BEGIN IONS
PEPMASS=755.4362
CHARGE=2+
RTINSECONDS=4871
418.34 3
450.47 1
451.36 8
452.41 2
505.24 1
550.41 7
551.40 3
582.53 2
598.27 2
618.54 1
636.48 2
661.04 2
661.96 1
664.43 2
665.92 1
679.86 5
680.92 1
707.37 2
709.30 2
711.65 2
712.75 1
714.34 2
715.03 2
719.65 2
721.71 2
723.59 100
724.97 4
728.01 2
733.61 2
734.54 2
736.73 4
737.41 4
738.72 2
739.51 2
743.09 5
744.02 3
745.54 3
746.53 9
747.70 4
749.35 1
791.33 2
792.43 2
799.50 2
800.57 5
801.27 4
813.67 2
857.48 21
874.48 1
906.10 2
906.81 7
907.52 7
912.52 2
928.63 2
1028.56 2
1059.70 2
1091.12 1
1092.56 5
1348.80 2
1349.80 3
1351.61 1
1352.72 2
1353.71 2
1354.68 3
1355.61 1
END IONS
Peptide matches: {"[TMTpro]-LSMYLM[Oxidation]K[TMTpro]": 0.99}
Molecular formula: C56[13C]14H118N10[15N]4O17S2 | Monoisotopic mass: 1508.8592 Da | Mass error: -0.9 ppm | Matched intensity: 19% | Bonds covered: 4 of 6 | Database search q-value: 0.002 | Residues whose order the peaks leave open: S2-Y4
Marked peaks:
857.48 → y4-17
746.53 → precursor-18^2+
451.36 → y1
1092.56 → y6
418.34 → b1
799.50 → b4
452.41 → y1 isotope
711.65 → y3
598.27 → y2

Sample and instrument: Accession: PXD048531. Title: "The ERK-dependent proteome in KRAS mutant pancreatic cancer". Species of origin: Homo sapiens. Peptides were produced with trypsin as the protease. Setup: Orbitrap Fusion Lumos, CID. Fragment m/z values are accurate only to about 0.5.